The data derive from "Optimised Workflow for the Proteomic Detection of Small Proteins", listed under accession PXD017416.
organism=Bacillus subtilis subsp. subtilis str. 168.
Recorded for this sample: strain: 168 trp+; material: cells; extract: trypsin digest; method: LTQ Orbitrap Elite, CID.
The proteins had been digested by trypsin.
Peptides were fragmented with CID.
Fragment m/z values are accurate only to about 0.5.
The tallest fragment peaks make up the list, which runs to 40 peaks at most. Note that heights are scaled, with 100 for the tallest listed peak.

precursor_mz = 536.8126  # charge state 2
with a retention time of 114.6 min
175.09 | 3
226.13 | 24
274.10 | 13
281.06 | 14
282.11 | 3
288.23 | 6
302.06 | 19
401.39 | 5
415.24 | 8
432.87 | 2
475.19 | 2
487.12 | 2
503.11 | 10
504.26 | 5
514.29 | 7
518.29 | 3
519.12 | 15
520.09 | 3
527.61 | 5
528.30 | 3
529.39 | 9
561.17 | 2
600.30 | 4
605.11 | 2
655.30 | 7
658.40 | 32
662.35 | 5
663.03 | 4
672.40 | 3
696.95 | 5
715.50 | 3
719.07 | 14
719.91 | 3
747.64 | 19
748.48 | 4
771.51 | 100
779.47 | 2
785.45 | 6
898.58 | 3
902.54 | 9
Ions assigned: 175.09 y1, 288.23 y2, 401.39 y3, 529.39 y4, 658.40 y5, 771.51 y6, 902.54 y7, 302.06 b2, 415.24 b3, 672.40 b5, 785.45 b6, 898.58 b7, 655.30 b5-NH3, 274.10 a2
Hits:
  (cam)-LMLEQILR (confidence 80%)
Measured neutral mass: 1071.611 Da